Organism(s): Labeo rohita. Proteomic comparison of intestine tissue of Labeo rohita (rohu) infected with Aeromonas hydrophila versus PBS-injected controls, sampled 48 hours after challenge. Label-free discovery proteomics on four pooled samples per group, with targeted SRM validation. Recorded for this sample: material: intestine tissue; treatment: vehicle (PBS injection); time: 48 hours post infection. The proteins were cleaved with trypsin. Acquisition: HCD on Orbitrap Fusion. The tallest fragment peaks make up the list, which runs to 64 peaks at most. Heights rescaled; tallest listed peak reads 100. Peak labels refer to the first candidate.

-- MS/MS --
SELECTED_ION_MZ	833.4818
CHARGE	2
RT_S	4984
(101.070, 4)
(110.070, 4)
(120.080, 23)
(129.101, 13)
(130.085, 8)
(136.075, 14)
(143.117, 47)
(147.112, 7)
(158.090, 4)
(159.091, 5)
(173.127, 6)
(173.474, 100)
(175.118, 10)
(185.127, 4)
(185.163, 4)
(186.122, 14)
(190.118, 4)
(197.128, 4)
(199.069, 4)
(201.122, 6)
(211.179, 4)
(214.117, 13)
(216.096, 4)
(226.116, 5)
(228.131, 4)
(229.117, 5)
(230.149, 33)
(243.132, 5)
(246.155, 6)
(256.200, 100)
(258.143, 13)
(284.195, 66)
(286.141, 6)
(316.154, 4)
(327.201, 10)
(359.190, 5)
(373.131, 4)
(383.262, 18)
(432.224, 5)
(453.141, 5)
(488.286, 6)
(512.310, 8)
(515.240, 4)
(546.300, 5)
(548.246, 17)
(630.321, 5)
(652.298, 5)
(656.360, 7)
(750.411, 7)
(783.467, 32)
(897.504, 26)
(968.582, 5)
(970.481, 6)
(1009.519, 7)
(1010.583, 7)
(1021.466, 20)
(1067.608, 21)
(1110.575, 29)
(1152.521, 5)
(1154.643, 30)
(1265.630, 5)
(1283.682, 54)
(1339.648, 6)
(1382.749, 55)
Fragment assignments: 175.118 y1 +R, 246.155 y2 +A, 488.286 y4 +LE, 783.467 y7 +PVV, 897.504 y8 +N, 1010.583 y9 +L, 1067.608 y10 +G, 1154.643 y11 +S, 1283.682 y12 +E, 1382.749 y13 +V, 284.195 b2 +(+57.02)-LL, 383.262 b3 +V, 512.310 b4 +E, 656.360 b6 +SG, 158.090 y1-17, 143.117 a1, 256.200 a2, 197.128 int(PV), 201.122 int(VE-28), 228.131 int(LN), 229.117 int(VE), 243.132 int(LE), 258.143 int(SGL)
First choice: (+57.02)-LLVESGLNPVVLEAR - 65%